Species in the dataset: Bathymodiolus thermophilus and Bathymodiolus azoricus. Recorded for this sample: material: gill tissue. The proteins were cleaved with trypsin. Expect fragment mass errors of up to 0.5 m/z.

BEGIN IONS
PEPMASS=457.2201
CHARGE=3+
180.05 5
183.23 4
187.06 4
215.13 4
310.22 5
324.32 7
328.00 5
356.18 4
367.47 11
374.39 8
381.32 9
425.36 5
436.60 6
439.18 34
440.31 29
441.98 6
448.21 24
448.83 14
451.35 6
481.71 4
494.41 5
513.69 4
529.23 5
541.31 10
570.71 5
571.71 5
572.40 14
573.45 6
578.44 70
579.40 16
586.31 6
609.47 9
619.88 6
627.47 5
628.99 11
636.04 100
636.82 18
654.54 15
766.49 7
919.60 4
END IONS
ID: VDVHYFDLM[Oxidation]SK (confident, 99%)
Mods: oxidation on M9
Matched intensity: 46%
Neutral mass: 1368.638 Da
Fragment matches: 215.13 b(2), 381.32 y(3), 439.18 b(7)^2+, 494.41 y(4), 578.44 y(9)^2+, 609.47 y(5), 636.04 y(10)^2+, 919.60 y(7)